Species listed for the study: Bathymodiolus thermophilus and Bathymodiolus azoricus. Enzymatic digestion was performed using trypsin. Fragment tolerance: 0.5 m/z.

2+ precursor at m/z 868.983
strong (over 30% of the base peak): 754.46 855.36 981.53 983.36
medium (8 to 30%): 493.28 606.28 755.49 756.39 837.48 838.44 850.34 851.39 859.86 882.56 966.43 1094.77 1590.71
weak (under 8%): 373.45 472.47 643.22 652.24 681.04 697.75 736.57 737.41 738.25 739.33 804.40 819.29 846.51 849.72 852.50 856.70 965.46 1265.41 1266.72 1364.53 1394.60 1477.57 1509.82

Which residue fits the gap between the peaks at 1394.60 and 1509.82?
A difference of 115.22 is observed; it matches aspartate (D), residue mass 115.03.

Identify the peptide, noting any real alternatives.
NIDQGDIVQPGQVLIK
Confidence in the match: 0.99

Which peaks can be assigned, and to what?
  754.46 y7
  983.36 b9
  855.36 b8
  981.53 y9
  756.39 b7
  882.56 y8
  966.43 b9-NH3
  755.49 y7 13C
  838.44 b8-NH3
  859.86 precursor-H2O 2+
  1094.77 y10
  1590.71 b15
  837.48 b8-H2O
  1266.72 y12
  965.46 b9-H2O
  1364.53 b13
  739.33 b7-NH3
  643.22 b6
  1265.41 b12
  736.57 y7-H2O
  738.25 b7-H2O
  1477.57 b14
  373.45 y3
  697.75 y13 2+
  1509.82 y14
  472.47 y4
  1394.60 y13

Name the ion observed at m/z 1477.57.
Identity of m/z 1477.57: b14 - the first 14 residues (NIDQGDIVQPGQVL), charge 1+.

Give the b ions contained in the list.
b6, b7, b8, b9, b12, b13, b14 and b15.

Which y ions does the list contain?
y3, y4, y7, y8, y9, y10, y12, y13 and y14.

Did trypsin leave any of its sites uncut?
No missed sites.